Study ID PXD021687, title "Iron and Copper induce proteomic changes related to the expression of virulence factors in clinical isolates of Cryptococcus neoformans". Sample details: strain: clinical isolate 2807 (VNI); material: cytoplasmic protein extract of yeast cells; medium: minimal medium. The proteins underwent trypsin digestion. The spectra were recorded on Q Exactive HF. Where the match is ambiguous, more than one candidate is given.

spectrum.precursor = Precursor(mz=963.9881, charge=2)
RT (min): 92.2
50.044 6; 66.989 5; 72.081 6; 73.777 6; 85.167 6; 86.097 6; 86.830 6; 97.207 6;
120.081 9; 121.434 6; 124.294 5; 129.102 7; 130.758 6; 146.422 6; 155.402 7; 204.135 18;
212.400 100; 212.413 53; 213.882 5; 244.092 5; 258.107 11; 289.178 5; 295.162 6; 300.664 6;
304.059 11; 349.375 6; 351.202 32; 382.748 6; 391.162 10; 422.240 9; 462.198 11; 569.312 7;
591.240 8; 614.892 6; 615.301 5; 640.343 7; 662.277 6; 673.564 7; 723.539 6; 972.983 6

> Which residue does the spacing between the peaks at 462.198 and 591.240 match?
The distance between the peaks is 129.042, which fits the residue mass of glutamate (E), 129.043.

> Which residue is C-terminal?
Lysine, i.e. K.

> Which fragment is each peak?
immonium L/I: 86.097
immonium F: 120.081
y1-H2O: 129.102
y2: 204.135
b2: 244.092
y3: 351.202
b3: 391.162
y4: 422.240
b4: 462.198
y5: 569.312
b5: 591.240
y6: 640.343
b6: 662.277

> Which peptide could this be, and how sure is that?
QDFAEATKEPGLAFAFGK (very strong)

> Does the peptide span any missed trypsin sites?
missed=1; after K8.

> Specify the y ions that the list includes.
y2, y3, y4, y5 and y6.